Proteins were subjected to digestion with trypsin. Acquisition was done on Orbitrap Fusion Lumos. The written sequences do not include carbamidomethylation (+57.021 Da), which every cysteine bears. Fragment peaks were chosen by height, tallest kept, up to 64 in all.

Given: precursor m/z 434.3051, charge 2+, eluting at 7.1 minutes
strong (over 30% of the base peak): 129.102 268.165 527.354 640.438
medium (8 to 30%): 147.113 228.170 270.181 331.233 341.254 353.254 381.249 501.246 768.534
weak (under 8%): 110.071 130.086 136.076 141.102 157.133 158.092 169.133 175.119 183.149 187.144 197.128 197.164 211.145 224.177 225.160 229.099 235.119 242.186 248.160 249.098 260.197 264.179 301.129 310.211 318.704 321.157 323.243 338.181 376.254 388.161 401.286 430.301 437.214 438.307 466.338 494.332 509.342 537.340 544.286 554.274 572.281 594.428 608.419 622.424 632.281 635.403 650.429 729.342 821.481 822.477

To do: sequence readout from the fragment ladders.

Neutral precursor mass: 866.596 Da, from m/z 434.3051 at charge 2+.

Beginning at water plus a proton (19.018), read the y ions from the C-terminus:
y1 147.113: +128.095 = K
y2 260.197: +113.084 = L/I
y3 331.233: +71.036 = A
y4 430.301: +99.068 = V
y5 527.354: +97.053 = P
y6 640.438: +113.084 = L/I
y7 768.534: +128.096 = K
From the last y ion up to MH+: 99.07 = V

Here is the b series, read from the N-terminus and starting from a proton (1.007):
b2 228.170: +227.163 = possibly K + V
b3 341.254: +113.084 = L/I
b4 438.307: +97.053 = P

VKIPVAIK is the matched peptide, and its calculated mass is 866.595 Da. Note that the steps do not separate L from I.

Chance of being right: 99%
Peak annotations:
129.10  y1-18
130.09  y1-17
147.11  y1
169.13  internal-PV-28
197.13  internal-PV
211.15  b2-17
228.17  b2
242.19  y2-18
260.20  y2
264.18  y5^2
268.17  internal-PVA
310.21  internal-IPV
323.24  b3-18
331.23  y3
341.25  b3
376.25  y7-17^2
381.25  internal-IPVA
430.30  y4
438.31  b4
527.35  y5
640.44  y6
768.53  y7